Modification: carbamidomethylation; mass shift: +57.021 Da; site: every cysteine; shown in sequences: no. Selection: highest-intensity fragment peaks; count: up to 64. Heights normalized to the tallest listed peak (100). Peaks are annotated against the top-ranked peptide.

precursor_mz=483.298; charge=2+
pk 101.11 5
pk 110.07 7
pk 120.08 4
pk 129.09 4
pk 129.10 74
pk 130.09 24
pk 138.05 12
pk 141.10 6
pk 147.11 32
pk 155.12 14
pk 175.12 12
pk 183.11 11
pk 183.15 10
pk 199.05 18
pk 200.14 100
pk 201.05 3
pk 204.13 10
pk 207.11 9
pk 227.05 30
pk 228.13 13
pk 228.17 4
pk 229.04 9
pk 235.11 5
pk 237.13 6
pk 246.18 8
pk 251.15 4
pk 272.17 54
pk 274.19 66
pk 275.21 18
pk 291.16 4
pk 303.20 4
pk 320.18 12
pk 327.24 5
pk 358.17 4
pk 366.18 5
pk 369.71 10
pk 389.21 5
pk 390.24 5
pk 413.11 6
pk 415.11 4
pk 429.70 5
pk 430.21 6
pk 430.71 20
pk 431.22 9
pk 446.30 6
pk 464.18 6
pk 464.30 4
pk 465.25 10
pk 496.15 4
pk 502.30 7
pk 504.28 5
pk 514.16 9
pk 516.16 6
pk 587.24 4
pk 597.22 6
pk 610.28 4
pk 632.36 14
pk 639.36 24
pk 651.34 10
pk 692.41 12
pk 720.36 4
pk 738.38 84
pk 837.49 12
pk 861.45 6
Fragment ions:
y(1) 175.12
y(2) 274.19
y(3) 389.21
y(4) 502.30
y(5) 639.36
y(5)++ 320.18
y(6)++ 369.71
y(7) 837.49
b(2) 228.17
b(3) 327.24
b(4) 464.30
b(6) 692.41
a(1) 101.11
internal-HLD 366.18
internal-VHLD 465.25
imm(H) 110.07
Putative IDs:
  KVVHLDVR (very strong, 99%)
Modifications: none
Calculated monoisotopic mass: 964.5818 Da
Bond coverage: 7 of 7
Source protein: Apoptosis-inducing factor 1, mitochondrial (Aifm1, Q9Z0X1)
Position in protein: 231-238
Species: Mus musculus
Precursor neutral mass: 964.581 Da
Order taken from the database: none

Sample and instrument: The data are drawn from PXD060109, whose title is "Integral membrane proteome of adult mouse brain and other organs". The sample derives from Mus musculus. Conditions of this sample: genotype: wild type; material: heart; extract: integral membrane fraction (carbonate-extracted); time: adult. The protease here was trypsin.